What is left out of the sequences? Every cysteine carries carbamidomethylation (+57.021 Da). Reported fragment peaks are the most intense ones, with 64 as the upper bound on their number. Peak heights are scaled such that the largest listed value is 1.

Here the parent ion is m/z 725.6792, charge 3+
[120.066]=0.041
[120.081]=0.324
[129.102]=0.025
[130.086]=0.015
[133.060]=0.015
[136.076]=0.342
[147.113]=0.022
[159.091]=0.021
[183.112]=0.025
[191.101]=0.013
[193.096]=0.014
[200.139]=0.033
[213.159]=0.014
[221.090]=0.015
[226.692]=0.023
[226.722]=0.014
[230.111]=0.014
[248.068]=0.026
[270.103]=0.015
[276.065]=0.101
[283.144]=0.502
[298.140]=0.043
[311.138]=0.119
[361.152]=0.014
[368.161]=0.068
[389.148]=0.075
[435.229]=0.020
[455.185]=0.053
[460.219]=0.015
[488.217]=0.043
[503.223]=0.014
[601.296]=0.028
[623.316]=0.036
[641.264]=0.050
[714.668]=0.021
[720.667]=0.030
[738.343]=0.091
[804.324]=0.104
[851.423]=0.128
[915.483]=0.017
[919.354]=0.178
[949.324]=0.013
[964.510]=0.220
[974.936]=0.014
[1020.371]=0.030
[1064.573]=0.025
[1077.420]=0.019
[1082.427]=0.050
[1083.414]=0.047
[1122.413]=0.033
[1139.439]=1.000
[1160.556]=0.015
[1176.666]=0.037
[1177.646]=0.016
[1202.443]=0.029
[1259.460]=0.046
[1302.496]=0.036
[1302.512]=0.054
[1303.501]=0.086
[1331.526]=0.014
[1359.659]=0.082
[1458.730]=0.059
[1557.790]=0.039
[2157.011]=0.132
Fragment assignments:
Imm-F 120.08
y1-H2O 129.10
y1-NH3 130.09
y1 147.11
a2 200.14
y7 915.48
y9 1160.56
y11 1359.66
y12 1458.73
y13 1557.79
Assignment: QVDDCVVAQNMHELFLEK
P(correct): 85%
Alternatives: another sequence or form (15%)
Mods: only the fixed ones | Calculated monoisotopic mass: 2174.0136 Da | Intensity explained: 13% | Backbone bonds with an ion: 6 of 17 | Protein's organism: Homo sapiens | Termini: one end was not made by the enzyme | Residues the ladder does not order: Q1-C5, A8-Q9, N10-M11, H12-E17

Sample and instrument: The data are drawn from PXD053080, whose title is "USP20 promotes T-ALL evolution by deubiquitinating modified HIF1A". Derived from Homo sapiens. Sample details: material: cell lysate immunoprecipitate; genotype: USP20-Flag overexpression; treatment: control IgG pull-down. The sample was digested using trypsin. Acquisition was done on Orbitrap Exploris 480. Note that fragments of known charge are reported as if singly charged.